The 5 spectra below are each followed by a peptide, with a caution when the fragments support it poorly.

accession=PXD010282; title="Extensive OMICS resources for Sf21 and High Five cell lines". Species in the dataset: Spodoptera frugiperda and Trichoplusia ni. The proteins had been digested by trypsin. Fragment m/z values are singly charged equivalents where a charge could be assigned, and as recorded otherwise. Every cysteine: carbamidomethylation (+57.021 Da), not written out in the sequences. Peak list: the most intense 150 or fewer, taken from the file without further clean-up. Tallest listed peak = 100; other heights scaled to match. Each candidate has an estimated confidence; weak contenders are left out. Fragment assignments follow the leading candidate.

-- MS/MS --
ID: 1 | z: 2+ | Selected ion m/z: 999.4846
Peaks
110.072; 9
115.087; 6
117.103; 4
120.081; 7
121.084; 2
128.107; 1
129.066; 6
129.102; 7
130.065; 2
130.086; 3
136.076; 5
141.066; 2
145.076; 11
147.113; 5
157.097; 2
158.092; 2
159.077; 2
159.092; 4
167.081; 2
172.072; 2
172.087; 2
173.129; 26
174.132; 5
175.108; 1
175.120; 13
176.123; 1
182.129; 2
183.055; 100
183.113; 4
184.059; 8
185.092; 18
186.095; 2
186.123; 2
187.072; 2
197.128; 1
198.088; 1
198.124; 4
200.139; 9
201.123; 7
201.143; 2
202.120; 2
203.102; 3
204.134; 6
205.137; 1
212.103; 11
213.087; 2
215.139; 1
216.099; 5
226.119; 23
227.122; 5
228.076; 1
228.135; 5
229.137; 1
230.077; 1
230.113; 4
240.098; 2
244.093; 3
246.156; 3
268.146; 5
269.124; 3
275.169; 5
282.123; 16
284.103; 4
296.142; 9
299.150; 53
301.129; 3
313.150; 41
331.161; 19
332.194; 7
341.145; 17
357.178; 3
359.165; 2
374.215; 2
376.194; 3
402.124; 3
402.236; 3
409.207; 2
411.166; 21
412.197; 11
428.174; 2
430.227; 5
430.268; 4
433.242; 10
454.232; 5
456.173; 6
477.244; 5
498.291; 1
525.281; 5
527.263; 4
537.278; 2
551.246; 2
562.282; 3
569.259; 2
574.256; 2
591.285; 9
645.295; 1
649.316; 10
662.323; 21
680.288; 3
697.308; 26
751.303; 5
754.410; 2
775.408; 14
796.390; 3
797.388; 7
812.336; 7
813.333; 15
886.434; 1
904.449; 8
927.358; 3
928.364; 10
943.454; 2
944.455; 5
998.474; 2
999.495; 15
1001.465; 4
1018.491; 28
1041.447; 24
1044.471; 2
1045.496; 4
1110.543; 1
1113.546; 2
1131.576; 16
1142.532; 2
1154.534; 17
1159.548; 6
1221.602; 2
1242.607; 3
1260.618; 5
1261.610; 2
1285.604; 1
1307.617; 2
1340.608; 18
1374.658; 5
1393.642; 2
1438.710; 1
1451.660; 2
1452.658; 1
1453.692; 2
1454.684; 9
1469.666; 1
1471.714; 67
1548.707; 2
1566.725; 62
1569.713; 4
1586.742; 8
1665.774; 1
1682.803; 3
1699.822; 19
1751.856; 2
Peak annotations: none
Match: unidentified

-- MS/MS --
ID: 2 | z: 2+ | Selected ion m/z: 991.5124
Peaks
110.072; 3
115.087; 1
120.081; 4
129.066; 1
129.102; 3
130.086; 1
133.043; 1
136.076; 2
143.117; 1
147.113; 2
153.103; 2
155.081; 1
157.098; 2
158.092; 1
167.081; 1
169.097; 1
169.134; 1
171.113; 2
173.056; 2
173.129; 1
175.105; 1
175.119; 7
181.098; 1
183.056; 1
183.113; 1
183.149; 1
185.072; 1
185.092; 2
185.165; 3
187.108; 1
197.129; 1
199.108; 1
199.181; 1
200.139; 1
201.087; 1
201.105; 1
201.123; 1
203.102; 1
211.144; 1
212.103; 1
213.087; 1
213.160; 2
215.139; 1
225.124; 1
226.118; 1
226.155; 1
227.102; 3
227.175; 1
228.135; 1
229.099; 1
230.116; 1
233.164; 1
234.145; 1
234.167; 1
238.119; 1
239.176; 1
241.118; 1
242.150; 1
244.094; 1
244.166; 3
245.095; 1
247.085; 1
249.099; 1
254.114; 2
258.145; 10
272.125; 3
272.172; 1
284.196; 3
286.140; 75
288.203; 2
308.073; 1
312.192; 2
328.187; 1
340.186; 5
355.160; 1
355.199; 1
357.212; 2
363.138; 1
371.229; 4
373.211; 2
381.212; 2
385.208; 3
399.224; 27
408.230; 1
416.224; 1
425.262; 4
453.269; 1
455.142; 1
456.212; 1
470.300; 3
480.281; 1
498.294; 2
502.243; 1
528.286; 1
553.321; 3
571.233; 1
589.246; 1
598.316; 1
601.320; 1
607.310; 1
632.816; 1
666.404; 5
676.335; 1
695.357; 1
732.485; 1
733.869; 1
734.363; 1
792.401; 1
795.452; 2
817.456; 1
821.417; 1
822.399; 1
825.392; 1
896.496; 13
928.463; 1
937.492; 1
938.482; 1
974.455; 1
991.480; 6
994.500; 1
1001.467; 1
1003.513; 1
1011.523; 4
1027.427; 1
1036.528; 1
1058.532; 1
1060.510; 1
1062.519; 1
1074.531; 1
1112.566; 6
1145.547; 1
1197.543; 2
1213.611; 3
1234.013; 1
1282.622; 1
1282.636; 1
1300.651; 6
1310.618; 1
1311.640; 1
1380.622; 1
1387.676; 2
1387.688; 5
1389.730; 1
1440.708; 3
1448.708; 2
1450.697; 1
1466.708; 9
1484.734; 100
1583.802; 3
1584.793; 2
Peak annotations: none
Match: unknown

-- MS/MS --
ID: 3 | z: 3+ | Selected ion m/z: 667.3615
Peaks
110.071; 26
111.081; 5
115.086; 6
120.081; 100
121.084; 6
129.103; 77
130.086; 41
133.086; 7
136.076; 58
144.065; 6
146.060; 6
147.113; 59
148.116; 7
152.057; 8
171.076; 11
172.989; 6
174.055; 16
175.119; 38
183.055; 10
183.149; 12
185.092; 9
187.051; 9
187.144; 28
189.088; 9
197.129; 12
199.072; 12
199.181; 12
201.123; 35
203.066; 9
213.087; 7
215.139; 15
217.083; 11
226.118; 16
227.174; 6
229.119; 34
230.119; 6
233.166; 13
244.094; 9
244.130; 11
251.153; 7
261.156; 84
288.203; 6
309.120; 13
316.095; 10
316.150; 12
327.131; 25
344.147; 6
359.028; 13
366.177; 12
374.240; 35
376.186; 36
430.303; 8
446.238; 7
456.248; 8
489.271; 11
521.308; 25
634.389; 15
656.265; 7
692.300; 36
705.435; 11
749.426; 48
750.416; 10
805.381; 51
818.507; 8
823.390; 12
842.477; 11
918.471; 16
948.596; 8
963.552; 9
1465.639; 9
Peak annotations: y(1) +K at 147.113, y(2) +N at 261.156, y(3) +L at 374.240, y(4) +F at 521.308, y(5) +I at 634.389, y(6) +D at 749.426, y(8) +TI at 963.552, b(2) +ES at 217.083, b(7) at 823.390, y(1)-18 at 129.103, y(1)-17 at 130.086, y(2)-17 at 244.130, b(2)-18 at 199.072, b(3)-18 at 327.131, b(6)-18 at 692.300, b(7)-18 at 805.381, b(8)-18 at 918.471, a(2) at 189.088, internal LT-28 at 187.144, internal LT-18 at 197.129, internal LL-28 at 199.181, internal LD-28 at 201.123, internal LT at 215.139, internal LL at 227.174, internal LD at 229.119, internal HL at 251.153, internal LDH at 366.177, internal DIF at 376.186, internal IDIF at 489.271, imm H at 110.071, imm F at 120.081, imm F isotope at 121.084, y(1) isotope at 148.116
Match: ESQLDHLLTTIDIFLNK
Confidence: secure, 99%

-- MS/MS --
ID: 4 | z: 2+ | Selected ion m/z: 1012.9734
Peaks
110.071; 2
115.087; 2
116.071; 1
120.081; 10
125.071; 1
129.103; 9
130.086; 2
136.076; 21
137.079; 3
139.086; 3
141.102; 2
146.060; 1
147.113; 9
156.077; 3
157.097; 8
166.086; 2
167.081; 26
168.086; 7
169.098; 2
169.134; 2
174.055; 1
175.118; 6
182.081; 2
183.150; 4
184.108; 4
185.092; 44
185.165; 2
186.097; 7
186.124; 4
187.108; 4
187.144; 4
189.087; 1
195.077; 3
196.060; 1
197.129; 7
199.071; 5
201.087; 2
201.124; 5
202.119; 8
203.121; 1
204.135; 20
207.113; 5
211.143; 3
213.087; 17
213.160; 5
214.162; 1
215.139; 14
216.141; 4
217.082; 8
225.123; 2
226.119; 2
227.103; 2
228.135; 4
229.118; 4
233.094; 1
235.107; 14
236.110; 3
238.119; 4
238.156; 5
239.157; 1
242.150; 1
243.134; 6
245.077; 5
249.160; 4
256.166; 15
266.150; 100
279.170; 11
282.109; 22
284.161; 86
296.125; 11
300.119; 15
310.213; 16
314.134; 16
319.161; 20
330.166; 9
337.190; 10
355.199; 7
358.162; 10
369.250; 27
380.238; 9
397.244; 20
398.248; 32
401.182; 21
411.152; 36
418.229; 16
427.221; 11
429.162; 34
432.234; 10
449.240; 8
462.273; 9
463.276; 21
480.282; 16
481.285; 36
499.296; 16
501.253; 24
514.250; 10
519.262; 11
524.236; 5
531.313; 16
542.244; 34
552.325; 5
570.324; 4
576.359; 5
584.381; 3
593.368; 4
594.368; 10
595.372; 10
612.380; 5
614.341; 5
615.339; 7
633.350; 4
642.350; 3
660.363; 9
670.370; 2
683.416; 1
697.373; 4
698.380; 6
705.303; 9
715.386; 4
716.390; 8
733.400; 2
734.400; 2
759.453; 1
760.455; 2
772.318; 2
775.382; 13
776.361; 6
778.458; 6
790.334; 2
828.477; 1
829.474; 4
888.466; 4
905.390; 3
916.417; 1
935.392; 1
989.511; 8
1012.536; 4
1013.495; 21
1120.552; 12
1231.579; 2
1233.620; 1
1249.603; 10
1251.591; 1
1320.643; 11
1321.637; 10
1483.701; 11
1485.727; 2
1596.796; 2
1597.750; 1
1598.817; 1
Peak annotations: none
Match: no confident match

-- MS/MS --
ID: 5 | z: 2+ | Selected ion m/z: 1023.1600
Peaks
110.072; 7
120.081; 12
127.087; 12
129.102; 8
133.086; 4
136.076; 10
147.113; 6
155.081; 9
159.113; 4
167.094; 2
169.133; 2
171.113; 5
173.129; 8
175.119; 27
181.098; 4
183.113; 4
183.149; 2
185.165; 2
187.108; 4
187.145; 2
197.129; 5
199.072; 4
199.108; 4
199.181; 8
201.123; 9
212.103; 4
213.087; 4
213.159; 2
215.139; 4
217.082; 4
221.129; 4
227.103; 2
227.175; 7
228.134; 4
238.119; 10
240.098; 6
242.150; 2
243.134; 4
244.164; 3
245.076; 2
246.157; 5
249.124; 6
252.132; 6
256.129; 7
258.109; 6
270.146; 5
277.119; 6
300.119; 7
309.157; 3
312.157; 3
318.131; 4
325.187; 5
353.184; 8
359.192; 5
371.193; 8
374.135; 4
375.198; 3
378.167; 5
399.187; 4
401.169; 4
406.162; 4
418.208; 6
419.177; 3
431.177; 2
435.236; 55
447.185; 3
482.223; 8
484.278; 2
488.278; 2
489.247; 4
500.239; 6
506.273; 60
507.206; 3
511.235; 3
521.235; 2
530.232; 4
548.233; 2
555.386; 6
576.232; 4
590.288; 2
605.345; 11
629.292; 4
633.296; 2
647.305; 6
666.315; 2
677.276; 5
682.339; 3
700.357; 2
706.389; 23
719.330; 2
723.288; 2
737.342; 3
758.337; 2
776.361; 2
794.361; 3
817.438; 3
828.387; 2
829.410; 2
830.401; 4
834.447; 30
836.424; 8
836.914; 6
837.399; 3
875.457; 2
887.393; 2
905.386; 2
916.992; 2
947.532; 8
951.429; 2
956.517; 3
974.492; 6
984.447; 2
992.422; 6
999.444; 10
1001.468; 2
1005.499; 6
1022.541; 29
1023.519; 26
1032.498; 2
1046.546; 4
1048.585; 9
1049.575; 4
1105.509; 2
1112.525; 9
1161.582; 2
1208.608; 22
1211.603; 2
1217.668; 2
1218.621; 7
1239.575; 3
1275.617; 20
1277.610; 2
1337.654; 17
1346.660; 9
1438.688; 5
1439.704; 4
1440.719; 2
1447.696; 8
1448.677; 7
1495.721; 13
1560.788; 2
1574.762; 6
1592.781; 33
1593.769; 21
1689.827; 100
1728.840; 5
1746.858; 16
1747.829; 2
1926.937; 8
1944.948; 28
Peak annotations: none
Match: no peptide assigned